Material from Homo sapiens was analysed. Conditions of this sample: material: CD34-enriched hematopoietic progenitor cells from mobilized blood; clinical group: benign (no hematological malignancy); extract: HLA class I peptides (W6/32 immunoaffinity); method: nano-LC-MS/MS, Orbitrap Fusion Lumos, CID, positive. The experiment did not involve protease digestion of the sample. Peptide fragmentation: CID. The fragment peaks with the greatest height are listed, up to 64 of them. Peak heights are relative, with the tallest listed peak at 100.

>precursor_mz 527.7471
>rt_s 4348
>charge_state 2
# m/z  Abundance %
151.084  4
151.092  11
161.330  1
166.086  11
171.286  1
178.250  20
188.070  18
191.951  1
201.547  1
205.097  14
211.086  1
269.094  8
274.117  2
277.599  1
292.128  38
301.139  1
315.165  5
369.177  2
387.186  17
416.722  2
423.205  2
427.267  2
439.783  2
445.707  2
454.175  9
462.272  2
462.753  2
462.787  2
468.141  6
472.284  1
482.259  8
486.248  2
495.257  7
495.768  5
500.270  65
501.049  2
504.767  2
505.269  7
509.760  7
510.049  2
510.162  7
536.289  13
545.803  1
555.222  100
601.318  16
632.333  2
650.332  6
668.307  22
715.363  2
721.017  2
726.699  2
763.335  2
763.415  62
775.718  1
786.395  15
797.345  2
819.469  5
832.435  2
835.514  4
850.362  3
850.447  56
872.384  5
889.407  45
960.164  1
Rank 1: SVAEITNACF
Confidence: 99%
Modifications: none
Chemical formula: C45H71N11O16S
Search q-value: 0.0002
Neutral mass: 1053.480 Da
Order not shown by the fragments: S1-A3
Assignments:
- y5, 555.222
- b5, 500.270
- b9, 889.407
- y6, 668.307
- b4, 387.186
- b6, 601.318
- b8, 786.395
- y1, 166.086
- y4, 454.175
- y2, 269.094
- b5-H2O, 482.259
- b9-NH3, 872.384
- b7, 715.363
- y7, 797.345
- b4-H2O, 369.177
Looks chimeric with: KM[Oxidation]FIGGLSW (2+), giving y1 205.097, y2 292.128, b3 423.205, b4 536.289, b6 650.332, b7 763.415, b8 850.447